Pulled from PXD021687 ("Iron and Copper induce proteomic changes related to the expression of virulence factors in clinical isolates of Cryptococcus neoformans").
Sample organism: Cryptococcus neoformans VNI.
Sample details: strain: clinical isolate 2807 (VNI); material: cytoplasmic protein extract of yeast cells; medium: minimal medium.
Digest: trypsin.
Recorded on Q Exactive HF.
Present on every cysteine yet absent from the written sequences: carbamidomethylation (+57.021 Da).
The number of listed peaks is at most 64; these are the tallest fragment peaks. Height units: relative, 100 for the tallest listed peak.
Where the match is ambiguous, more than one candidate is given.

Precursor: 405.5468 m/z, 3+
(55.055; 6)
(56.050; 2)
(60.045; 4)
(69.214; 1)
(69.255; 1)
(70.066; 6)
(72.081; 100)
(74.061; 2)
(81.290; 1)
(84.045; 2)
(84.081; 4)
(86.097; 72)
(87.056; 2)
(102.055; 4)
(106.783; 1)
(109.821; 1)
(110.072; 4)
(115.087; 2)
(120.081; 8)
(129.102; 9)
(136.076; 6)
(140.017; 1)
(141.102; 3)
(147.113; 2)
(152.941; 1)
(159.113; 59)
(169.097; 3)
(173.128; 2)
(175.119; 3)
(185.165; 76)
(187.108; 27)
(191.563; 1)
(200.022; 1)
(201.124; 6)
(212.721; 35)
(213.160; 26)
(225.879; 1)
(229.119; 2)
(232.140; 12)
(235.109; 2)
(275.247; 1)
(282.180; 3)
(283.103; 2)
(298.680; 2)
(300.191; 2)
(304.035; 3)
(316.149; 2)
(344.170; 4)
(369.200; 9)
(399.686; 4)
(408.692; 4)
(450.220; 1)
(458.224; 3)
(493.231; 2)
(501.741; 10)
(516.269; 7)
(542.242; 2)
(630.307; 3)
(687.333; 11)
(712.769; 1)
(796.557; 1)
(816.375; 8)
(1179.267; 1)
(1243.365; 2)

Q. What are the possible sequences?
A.
#1 VLSVEGNFHGR [0.99]

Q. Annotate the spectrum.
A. V immonium 72.081, a2 185.165, L/I immonium 86.097, int SV-CO 159.113, int SV 187.108, b2 213.160, y2 232.140, y6 687.333, y9++ 501.741, y3 369.200, y7 816.375, F immonium 120.081, y4 516.269, int LS 201.124, y7++ 408.692, y7-H2O++ 399.686, S immonium 60.045, y6++ 344.170, E immonium 102.055, H immonium 110.072, b3-H2O 282.180, int SV-H2O 169.097, y1 175.119, y8++ 458.224, y5 630.307, N immonium 87.056, int VE 229.119, int LS-CO 173.128, int SVE 316.149, y9-NH3++ 493.231, b3 300.191, E-H2O immonium 84.045